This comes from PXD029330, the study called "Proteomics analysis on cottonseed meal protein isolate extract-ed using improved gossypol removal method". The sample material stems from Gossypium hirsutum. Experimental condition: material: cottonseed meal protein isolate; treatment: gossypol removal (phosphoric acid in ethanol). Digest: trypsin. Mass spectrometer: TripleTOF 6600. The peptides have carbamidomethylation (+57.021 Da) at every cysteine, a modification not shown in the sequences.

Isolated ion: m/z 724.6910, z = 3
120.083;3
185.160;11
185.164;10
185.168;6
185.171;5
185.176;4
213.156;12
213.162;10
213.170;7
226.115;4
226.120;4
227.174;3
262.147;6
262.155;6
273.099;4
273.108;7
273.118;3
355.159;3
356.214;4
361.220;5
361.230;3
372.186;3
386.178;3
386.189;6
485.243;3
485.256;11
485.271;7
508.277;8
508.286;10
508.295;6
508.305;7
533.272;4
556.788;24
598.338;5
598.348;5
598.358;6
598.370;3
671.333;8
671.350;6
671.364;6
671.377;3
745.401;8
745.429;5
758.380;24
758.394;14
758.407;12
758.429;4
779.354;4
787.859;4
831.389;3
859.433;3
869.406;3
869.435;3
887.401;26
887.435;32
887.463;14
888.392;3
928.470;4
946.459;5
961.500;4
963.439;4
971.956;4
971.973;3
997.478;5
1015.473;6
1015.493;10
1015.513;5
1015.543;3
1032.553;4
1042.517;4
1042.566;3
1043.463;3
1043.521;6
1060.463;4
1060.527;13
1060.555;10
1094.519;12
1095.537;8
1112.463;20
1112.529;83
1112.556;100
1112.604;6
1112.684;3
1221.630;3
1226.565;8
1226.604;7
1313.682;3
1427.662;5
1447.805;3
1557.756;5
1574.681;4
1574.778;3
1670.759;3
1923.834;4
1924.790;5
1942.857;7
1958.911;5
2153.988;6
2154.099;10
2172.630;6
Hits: {"(me2)-LVDEIFNSNPQESYFVSR": "90%"}
Formula: C98H146N24O32
Monoisotopic mass: 2171.0535 Da
Precursor error: -1.1 ppm
Organism: Gossypium hirsutum
Precursor neutral mass: 2171.051 Da
Interpreted peaks: 262.147 -> y2, 361.220 -> y3, 508.286 -> y4, 671.350 -> y5, 758.380 -> y6, 887.435 -> y7, 1015.493 -> y8, 1112.529 -> y9, 1226.565 -> y10, 1427.662 -> y12, 787.859 -> y13++, 356.214 -> b3, 485.256 -> b4, 598.348 -> b5, 745.401 -> b6, 1060.527 -> b9, 869.406 -> y7-H2O, 997.478 -> y8-H2O, 1094.519 -> y9-H2O, 779.354 -> y13-NH3++, 1670.759 -> y14-NH3, 928.470 -> b8-H2O, 1042.517 -> b9-H2O, 1043.521 -> b9-NH3, 355.159 -> internal PQE, 120.083 -> imm. F